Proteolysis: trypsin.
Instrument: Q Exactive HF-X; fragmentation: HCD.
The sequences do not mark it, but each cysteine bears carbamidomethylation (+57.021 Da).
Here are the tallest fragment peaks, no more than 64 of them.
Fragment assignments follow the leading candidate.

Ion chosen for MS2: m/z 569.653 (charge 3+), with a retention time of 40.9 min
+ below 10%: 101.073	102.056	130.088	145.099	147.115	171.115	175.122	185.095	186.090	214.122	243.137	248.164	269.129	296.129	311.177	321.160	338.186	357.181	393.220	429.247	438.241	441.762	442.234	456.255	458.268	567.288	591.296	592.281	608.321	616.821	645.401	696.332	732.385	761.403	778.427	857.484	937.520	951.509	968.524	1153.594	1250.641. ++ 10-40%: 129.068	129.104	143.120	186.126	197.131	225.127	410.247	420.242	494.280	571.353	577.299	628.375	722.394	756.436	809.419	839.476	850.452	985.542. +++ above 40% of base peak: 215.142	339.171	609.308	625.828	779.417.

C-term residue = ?
Arginine, written R.

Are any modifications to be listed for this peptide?
Yes. Present: deamidation on N12.

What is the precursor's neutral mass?
The m/z less the proton mass (1.00728), all multiplied by 3, is 1705.937 Da.

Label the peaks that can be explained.
101.07 Imm-Q, 102.06 Imm-E, 129.07 int(AG), 143.12 int(IG-CO), 171.12 int(IG), 175.12 y1, 186.09 int(GQ), 215.14 int(EI-CO), 225.13 int(EI-H2O), 243.14 int(EI), 321.16 y2-NH3, 338.19 y2, 357.18 int(AGLN[Deamidated]), 420.24 b8-H2O(2+), 429.25 b8(2+), 456.26 b9-NH3(2+), 458.27 b4, 494.28 y4, 571.35 b5, 592.28 y5-NH3, 609.31 y5, 616.82 y12-NH3(2+), 628.38 b6, 722.39 y6, 756.44 b7, 779.42 y7, 839.48 b8-H2O, 850.45 y8, 857.48 b8, 951.51 y9, 968.52 b10-NH3, 985.54 b10

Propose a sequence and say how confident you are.
KLSEIGQTAGLN[Deamidated]GVYR (firm, 99%)

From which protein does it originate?
Bacteriocin immunity protein (MX635_10160, A0AAW8RCY6, Carnobacterium divergens), residues 73 to 88; number of other genes with the same peptide: 1.